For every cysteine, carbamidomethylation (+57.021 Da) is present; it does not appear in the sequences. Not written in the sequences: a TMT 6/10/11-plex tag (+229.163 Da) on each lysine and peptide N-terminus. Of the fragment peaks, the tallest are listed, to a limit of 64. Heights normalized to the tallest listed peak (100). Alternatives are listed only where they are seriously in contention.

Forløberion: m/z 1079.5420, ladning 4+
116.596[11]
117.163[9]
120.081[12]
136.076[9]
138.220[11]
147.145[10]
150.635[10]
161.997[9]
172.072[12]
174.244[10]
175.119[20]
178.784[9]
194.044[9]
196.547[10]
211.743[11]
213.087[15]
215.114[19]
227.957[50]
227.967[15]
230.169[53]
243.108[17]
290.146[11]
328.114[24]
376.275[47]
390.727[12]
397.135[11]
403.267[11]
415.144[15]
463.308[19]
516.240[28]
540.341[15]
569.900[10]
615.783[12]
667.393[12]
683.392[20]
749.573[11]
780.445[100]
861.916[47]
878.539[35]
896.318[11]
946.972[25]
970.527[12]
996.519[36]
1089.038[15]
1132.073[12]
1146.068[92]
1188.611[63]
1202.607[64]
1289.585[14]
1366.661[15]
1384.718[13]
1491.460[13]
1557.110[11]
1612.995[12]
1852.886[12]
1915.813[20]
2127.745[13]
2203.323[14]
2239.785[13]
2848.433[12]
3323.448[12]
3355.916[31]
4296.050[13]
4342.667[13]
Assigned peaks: y_1 376.275 | y_2 463.308 | y_4 683.392 | y_5 780.445 | y_5++ 390.727 | y_7 996.519 | y_11 1384.718 | b_14++ 861.916 | b_16++ 946.972 | b_19++ 1089.038 | b_21++ 1146.068 | b_22++ 1202.607 | int PDD 328.114 | int PDDS 415.144 | Imm-F 120.081 | Imm-Y 136.076 | whole tag 230.169
Assignment: TGFTATTECRPVGDLGLGNGGIPDDSITTSVSEPGYSK
Confidence in the match: 90%
Elemental formula: C179[13C]8H298N46[15N]2O66S
Error: +0.5 ppm
Cleavages seen: 11 of 37
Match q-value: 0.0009
Measured neutral mass: 4314.139 Da

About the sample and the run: The material is from Drosophila melanogaster. Recorded for this sample: material: embryos; time: 18-24 h after egg laying; extract: anti-HA immunoprecipitation; mixed conditions: BRWD3-HA IP and Oregon-R control IP, 3 replicates each. Proteins were subjected to digestion with trypsin. These are HCD spectra acquired on Orbitrap Fusion.